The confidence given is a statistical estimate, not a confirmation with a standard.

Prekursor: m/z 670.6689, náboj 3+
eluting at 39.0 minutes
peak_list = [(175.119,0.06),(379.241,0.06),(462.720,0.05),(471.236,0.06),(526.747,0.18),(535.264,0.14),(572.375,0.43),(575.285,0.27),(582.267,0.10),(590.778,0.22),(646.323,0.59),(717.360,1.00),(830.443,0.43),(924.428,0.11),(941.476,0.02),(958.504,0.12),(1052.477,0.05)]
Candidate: KHLEQC[Carbamidomethyl]QQQLAASNQAR
Est. probability: 0.99
Close rivals: none
PTMs: carbamidomethylation on C6
Molecular formula: C81H136N30O28S
Monoisotopic mass: 2008.9861 Da
Precursor error: -0.6 ppm
Backbone bonds with an ion: 8 of 16
Taxon: Pseudomonas putida
Observed mass: 2008.985 Da
Residues whose order the peaks leave open: K1-L3, E4-Q7, S13-A16
Explained peaks:
y1 175.119
y5 575.285
y6 646.323
y7 717.360
y8 830.443
y9 958.504
b3 379.241
b7 924.428
b7^2+ 462.720
b8 1052.477
b8^2+ 526.747
b9^2+ 590.778
y4-NH3 471.236
y9-NH3 941.476
y10-NH3^2+ 535.264
b9-NH3^2+ 582.267

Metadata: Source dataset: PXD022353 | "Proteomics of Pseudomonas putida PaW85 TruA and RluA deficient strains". Sampled organism(s): Pseudomonas putida KT2440. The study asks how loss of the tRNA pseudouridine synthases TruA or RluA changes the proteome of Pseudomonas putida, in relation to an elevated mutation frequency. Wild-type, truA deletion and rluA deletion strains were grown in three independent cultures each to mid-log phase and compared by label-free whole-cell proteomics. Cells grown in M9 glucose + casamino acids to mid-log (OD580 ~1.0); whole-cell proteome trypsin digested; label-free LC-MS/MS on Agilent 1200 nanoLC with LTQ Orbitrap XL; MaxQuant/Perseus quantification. The sample: strain: PaW85 (KT2440 isogenic); material: whole cells; genotype: rluA deletion; medium: M9 glucose + casamino acids; time: mid-log phase. Protein cleavage by trypsin. The measurements were made on LTQ Orbitrap XL.